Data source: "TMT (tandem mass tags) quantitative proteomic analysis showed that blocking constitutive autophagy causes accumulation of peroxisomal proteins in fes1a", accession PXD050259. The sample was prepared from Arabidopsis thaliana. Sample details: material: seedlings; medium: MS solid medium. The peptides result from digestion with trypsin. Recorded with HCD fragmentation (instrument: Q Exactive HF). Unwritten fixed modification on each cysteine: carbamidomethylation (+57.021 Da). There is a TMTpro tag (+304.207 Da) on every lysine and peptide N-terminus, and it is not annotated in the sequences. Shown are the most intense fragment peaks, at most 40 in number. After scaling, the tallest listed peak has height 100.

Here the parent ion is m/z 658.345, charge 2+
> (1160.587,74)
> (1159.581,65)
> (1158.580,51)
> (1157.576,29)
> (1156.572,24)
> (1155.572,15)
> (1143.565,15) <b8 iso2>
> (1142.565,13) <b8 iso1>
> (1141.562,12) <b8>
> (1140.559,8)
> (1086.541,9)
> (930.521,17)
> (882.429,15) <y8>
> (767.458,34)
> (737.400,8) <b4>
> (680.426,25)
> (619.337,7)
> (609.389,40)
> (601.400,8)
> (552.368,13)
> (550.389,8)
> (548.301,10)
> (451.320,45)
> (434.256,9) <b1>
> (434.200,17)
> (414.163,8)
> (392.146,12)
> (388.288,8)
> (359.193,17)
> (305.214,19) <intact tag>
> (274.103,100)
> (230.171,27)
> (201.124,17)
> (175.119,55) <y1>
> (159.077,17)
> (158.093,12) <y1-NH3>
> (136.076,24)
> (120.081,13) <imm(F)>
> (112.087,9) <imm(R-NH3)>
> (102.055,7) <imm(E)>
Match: ETTTFAGER
Chance of being right: 90%
PTMs: only the fixed ones
Chemical formula: C50[13C]7H91N13[15N]2O20
Share of listed intensity explained: 20%
Bonds covered: 3 of 8
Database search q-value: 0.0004
Measured neutral mass: 1314.675 Da
Residues whose order the peaks leave open: F5-E8